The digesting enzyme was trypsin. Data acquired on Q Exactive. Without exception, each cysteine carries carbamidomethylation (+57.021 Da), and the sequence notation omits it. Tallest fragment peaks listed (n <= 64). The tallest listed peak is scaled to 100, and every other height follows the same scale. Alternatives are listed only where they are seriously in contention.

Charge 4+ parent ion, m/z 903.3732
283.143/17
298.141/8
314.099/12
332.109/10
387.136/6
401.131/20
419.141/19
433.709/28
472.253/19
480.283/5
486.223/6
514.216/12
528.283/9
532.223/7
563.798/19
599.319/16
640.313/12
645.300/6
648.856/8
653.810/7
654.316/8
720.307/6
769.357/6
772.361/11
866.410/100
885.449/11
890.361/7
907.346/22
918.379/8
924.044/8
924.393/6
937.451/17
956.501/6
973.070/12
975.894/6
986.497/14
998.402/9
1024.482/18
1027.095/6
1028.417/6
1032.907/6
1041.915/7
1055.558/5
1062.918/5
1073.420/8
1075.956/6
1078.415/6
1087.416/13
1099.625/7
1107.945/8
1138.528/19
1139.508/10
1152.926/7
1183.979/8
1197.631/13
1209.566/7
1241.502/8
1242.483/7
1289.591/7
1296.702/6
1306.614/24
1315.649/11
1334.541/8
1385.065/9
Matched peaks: internal-PAN (283.143) | internal-APE (298.141) | b3-H2O (314.099) | b3 (332.109) | internal-PEC (387.136) | b4-H2O (401.131) | b4 (419.141) | y7++ (433.709) | y4 (480.283) | b5-H2O (514.216) | b5 (532.223) | y5 (640.313) | y12-NH3++ (645.300) | y12++ (653.810) | y12++ M+1 (654.316) | internal-PECYGL (720.307) | y6 (769.357) | y7 (866.410) | y8 (937.451) | y17++ (975.894) | y9 (1024.482) | y19++ (1075.956) | y10 (1138.528) | y21++ (1183.979) | y11 (1209.566) | y22++ (1241.502) | y12-NH3 (1289.591) | y12 (1306.614) | y23++ (1334.541) | y24++ (1385.065)
Candidate sequences:
#1 DTDSLYFTWDTDSIDISCMPANSAPECYGLK plus a calcium ion in place of two protons (+37.947 Da), site not determined, probability 0.90
Measured neutral mass: 3609.464 Da